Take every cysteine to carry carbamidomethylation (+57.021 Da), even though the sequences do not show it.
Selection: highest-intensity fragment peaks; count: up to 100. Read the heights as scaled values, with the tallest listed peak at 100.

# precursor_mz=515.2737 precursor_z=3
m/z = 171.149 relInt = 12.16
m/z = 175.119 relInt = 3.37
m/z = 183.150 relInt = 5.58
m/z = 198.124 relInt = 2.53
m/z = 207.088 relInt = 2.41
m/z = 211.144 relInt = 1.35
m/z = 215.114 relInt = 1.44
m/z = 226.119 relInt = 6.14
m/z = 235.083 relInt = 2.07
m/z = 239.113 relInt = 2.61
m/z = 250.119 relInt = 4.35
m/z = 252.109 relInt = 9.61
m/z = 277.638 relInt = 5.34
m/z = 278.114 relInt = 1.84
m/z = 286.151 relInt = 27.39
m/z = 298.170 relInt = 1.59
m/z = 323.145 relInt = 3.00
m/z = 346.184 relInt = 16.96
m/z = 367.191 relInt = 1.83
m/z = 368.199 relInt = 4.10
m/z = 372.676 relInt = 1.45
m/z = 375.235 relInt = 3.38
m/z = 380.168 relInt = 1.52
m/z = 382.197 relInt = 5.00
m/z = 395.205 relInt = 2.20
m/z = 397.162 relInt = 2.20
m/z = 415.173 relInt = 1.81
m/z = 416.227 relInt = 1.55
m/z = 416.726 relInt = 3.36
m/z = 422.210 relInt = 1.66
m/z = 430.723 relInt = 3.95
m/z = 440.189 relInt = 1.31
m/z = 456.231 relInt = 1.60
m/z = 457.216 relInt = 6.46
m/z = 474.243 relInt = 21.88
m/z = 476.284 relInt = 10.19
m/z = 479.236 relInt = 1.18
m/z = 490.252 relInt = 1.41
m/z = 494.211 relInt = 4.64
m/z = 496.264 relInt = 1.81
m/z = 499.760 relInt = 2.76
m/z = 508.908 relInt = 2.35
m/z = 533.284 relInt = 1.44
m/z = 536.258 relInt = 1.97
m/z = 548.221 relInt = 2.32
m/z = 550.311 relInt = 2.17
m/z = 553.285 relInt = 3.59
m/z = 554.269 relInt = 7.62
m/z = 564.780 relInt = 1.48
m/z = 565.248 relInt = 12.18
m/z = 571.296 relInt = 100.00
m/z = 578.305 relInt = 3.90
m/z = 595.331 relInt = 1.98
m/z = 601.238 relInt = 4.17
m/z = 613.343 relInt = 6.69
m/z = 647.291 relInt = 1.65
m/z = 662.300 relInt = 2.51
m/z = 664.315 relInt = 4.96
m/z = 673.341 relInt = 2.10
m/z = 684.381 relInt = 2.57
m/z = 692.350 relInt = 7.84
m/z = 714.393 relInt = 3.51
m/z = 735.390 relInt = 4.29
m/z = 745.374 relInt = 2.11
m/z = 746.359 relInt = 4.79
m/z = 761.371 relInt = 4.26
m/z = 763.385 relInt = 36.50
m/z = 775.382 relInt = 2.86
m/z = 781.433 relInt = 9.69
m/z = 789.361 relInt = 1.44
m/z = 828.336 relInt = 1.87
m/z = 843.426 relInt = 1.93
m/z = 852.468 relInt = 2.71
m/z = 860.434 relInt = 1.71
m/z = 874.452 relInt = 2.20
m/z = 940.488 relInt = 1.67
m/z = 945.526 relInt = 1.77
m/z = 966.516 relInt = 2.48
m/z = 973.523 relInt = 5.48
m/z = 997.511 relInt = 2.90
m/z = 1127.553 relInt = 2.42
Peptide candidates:
#1 VVNQHNAPIPQGGRG, probability 0.99
Modified residues: none; Molecular formula: C65H106N24O20; Matched intensity: 72%; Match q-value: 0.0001; From protein: Protein transport protein Sec23A (Sec23a, Q01405); Residues the ladder does not order: N3-H5, G12-G15
Interpreted peaks:
346.184 → y4
474.243 → y5
571.296 → y6
286.151 → y6++
684.381 → y7
781.433 → y8
852.468 → y9
966.516 → y10
673.341 → y13++
578.305 → b5
692.350 → b6
763.385 → b7
382.197 → b7++
860.434 → b8
430.723 → b8++
973.523 → b9
215.114 → y2-NH3
457.216 → y5-NH3
554.269 → y6-NH3
277.638 → y6-NH3++
745.374 → b7-H2O
746.359 → b7-NH3
422.210 → b8-NH3++
171.149 → a2
550.311 → a5
735.390 → a7
945.526 → a9
183.150 → int. PI-CO
198.124 → int. PQ-CO
211.144 → int. PI
226.119 → int. PQ
252.109 → int. HN
323.145 → int. HNA
380.168 → int. NQH
479.236 → int. VNQH
494.211 → int. NQHN
496.264 → int. PQGGR

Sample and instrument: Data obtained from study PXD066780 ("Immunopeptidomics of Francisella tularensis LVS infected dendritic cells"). The samples were not digested with a protease. Instrument for these spectra: Q Exactive.